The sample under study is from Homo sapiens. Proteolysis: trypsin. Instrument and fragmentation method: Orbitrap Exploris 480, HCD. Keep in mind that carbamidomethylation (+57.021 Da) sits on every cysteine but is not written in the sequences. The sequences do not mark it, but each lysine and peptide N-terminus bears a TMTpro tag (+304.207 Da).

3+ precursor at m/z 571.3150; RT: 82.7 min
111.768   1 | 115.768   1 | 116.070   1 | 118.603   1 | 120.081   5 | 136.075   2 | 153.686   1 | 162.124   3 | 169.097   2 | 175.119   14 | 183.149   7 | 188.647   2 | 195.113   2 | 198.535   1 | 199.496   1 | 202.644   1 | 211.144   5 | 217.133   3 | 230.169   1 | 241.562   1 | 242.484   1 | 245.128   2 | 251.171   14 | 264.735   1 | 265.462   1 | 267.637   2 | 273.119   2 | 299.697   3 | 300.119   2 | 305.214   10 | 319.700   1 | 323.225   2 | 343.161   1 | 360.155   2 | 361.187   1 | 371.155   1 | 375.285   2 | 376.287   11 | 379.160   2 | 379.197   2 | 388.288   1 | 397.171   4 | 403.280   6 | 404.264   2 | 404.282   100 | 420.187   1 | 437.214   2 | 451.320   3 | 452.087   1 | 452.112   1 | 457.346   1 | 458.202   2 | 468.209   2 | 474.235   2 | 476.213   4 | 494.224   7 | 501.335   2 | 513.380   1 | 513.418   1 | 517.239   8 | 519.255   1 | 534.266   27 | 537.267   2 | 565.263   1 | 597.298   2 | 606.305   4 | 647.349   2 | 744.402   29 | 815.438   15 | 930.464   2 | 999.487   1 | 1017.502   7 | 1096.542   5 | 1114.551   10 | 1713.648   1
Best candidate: VPPPSDAPLPFDR (99%)
Mods: only the fixed ones | Chemical formula: C73[13C]7H123N17[15N]2O22 | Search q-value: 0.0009 | Taxon: Homo sapiens | Neutral mass: 1710.923 Da | Residues whose order the peaks leave open: F11-D12
Peak assignments: immonium F (120.08) | internal AP (169.10) | y1 (175.12) | internal PL-CO (183.15) | internal PP (195.11) | internal PL (211.14) | internal PF-CO (217.13) | internal PF (245.13) | y4++ (267.64) | y2-NH3 (273.12) | internal PSD (300.12) | whole tag (305.21) | internal PFD (360.16) | internal PSDA (371.16) | a1 (376.29) | internal PPPS (379.20) | internal PPSD (397.17) | b1 (404.28) | y3-NH3 (420.19) | y3 (437.21) | internal PPSDA (468.21) | internal PPPSD (494.22) | b2 (501.34) | y4-NH3 (517.24) | y4 (534.27) | internal PPPSDA (565.26) | y11-H2O++ (597.30) | y11++ (606.31) | y5 (647.35) | y6 (744.40) | y7 (815.44) | y8 (930.46) | y9-H2O (999.49) | y9 (1017.50) | y10-H2O (1096.54) | y10 (1114.55)